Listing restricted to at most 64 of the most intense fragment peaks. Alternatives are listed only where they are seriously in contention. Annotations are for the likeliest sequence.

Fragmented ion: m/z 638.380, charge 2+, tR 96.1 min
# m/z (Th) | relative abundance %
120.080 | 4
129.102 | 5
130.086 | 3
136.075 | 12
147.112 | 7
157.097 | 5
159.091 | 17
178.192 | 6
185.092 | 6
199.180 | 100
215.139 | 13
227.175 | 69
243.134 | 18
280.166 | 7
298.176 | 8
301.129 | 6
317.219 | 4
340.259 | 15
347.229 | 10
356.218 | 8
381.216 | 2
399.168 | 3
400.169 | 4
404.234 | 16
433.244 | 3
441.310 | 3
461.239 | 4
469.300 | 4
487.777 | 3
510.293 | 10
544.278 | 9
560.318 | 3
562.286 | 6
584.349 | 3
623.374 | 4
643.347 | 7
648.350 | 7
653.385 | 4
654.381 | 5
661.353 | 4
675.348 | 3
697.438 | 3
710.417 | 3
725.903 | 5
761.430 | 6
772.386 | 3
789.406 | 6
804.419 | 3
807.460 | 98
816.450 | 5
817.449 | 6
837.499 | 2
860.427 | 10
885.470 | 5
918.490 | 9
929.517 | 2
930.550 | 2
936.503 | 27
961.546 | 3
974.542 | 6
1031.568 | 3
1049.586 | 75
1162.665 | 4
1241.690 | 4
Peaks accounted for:
- y1-18, 129.10
- y1-17, 130.09
- Imm-Y, 136.08
- y1, 147.11
- internal-PS-28, 157.10
- internal-PS, 185.09
- a2, 199.18
- internal-LE-28, 215.14
- b2, 227.18
- internal-LE, 243.13
- internal-PSL-18, 280.17
- internal-PSL, 298.18
- b3, 340.26
- y3, 347.23
- internal-ILE, 356.22
- y7(2+), 404.23
- a4, 441.31
- internal-PSLY, 461.24
- b4, 469.30
- y4, 510.29
- internal-PSLYT, 562.29
- y5, 623.37
- b6, 653.39
- internal-PSLYTV, 661.35
- y7, 807.46
- y8-18, 918.49
- y8, 936.50
- y9-18, 1031.57
- y9, 1049.59
- y10, 1162.67
What it could be:
1. LILEPSLYTVK: 0.99
Modifications: none
Molecular formula: C61H102N12O17
Monoisotopic mass: 1274.7486 Da
Backbone bonds with an ion: 8 of 10
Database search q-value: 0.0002
Organism: Homo sapiens
Peptide ends: one end was not made by the enzyme

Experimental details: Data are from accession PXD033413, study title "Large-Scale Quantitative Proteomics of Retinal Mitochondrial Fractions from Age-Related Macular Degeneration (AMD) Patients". In terms of species, the sample is from Homo sapiens. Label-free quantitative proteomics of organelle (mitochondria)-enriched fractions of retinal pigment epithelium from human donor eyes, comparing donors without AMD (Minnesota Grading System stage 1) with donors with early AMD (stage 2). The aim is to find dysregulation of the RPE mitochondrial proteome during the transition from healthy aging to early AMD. Experimental condition: material: retinal pigment epithelium, organelle-enriched fraction; clinical group: no AMD (Minnesota Grading System stage 1). The protease used was trypsin. The instrument used was Orbitrap Fusion Lumos.